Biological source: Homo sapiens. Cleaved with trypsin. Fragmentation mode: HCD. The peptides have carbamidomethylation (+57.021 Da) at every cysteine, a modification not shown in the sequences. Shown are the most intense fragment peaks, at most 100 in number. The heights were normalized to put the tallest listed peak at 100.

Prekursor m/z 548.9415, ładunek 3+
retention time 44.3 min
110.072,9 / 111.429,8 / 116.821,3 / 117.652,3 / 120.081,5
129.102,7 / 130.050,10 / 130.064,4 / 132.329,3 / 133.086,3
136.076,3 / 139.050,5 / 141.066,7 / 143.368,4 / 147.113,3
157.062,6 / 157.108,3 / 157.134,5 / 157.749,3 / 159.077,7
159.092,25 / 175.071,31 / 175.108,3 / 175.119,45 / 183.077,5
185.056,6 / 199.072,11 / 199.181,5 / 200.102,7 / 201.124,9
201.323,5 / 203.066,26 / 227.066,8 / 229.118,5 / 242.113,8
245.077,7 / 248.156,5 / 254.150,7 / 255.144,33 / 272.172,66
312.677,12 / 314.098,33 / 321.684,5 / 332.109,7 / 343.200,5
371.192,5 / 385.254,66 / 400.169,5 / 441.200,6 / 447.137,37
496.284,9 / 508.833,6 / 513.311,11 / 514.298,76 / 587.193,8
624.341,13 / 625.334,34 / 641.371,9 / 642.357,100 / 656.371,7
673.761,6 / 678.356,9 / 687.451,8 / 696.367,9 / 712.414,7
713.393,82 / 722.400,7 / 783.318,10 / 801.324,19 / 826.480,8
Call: DSEDITGTLAQQ(+0.98)LPR (high, 95%)
PTMs: deamidation on Q12; Calculated mass: 1643.8002 Da; Backbone bonds with an ion: 10 of 14; Organism: Homo sapiens; Residues whose order the peaks leave open: D1-S2, I5-T8
Peak labels: 175.119: y1, 272.172: y2, 385.254: y3, 514.298: y4, 642.357: y5, 321.684: y5^2+, 713.393: y6, 826.480: y7, 203.066: b2, 332.109: b3, 447.137: b4, 157.108: y1-H2O, 255.144: y2-NH3, 496.284: y4-H2O, 625.334: y5-NH3, 696.367: y6-NH3, 185.056: b2-H2O, 314.098: b3-H2O, 801.324: b8-H2O, 175.071: a2, 141.066: int TG-H2O, 159.077: int TG, 200.102: int AQ, 201.124: int DI-CO, 227.066: int ED-H2O, 229.118: int DI, 245.077: int ED, 343.200: int GTLA, 371.192: int QQ(+0.98)L